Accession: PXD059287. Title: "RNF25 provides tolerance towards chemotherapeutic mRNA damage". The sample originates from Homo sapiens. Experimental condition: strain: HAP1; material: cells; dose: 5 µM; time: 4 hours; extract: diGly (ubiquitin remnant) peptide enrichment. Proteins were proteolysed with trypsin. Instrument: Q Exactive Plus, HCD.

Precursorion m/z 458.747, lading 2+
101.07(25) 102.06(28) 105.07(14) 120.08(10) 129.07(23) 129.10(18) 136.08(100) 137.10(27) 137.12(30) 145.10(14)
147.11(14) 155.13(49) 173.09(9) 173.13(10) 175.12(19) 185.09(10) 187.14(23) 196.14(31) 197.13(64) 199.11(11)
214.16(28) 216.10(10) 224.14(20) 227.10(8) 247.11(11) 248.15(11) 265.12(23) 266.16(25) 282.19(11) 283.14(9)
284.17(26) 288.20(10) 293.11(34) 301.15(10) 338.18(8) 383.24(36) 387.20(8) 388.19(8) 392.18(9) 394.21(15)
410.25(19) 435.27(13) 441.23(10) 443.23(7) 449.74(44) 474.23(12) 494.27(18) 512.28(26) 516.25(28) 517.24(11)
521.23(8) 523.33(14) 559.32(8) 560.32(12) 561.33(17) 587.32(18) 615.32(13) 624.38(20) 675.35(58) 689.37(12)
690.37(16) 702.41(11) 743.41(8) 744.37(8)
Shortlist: {"QIYEVEK(+8)": "99%"}
Mods: a heavy SILAC label on K7 | Theoretical neutral mass: 915.4793 Da | Share of listed intensity explained: 51% | Bond coverage: 5 of 6 | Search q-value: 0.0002 | Organism: Homo sapiens | Order not shown by the fragments: Q1-I2
Matched peaks:
- a1, 101.07
- immonium E, 102.06
- immonium Y, 136.08
- y1-H2O, 137.12
- y1, 155.13
- a2, 214.16
- b2-H2O, 224.14
- internal-YE-CO, 265.12
- y2-H2O, 266.16
- y2, 284.17
- internal-YE, 293.11
- y5++, 338.18
- y3, 383.24
- b3-H2O, 387.20
- internal-YEV, 392.18
- precursor-H2O++, 449.74
- y4-H2O, 494.27
- y4, 512.28
- b4-H2O, 516.25
- internal-YEVE, 521.23
- b5-H2O, 615.32
- y5, 675.35